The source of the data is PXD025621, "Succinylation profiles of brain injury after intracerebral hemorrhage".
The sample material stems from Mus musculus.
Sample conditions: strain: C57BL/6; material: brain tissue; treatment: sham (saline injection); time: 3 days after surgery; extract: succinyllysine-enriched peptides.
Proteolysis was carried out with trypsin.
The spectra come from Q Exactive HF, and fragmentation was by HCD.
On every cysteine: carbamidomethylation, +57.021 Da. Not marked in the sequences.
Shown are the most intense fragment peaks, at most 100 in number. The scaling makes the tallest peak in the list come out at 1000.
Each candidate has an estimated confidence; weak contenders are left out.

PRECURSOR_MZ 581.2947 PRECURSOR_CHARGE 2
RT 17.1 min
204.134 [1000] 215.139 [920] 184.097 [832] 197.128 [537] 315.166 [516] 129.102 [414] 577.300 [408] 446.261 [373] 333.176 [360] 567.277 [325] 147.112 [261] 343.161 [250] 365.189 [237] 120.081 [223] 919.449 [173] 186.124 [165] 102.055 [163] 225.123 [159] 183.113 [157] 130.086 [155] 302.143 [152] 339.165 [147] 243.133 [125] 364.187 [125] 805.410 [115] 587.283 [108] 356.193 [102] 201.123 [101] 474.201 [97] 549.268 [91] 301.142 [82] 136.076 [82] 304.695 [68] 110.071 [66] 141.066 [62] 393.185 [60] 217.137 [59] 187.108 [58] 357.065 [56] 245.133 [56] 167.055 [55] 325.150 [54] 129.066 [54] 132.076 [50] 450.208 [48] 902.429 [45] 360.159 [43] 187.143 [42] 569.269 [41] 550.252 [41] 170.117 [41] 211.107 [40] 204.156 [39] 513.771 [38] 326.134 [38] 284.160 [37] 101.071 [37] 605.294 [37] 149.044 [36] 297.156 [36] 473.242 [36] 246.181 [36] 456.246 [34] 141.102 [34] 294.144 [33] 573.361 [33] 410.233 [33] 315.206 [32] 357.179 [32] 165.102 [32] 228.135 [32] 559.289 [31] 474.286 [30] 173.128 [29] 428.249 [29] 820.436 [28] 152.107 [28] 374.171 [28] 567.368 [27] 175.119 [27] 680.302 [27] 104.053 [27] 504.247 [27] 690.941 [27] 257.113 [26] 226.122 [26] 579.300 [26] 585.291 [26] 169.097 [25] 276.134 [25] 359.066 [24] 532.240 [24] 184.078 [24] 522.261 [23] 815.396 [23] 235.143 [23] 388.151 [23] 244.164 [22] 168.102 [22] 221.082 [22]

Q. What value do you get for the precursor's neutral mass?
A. Subtract 1.00728 from the m/z and multiply the result by 2: 1160.575 Da.

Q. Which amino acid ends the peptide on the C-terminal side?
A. K (lysine).

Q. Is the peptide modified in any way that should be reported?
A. Yes (succinylation on K4).

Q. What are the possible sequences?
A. {"ELNK(succ)MLEGK": "confident, 99%"}

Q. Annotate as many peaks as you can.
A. a1 at 102.055, imm M at 104.053, y1-H2O at 129.102, y1-NH3 at 130.086, y1 at 147.112, y2-H2O at 186.124, y2-NH3 at 187.108, y2 at 204.134, a2 at 215.139, int ML-CO at 217.137, b2-H2O at 225.123, int LN at 228.135, b2 at 243.133, int ML at 245.133, y3-H2O at 315.166, y3 at 333.176, b3-H2O at 339.165, int NK(succ) at 343.161, b3 at 357.179, int K(succ)M at 360.159, int MLE at 374.171, y4-H2O at 428.249, y4 at 446.261, int LNK(succ) at 456.246, int K(succ)ML at 473.242, int NK(succ)M at 474.201, y5-H2O at 559.289, b4-H2O at 567.277, y5 at 577.300, b4 at 585.291, int LNK(succ)M at 587.283, y6 at 805.410, y7-NH3 at 902.429, y7 at 919.449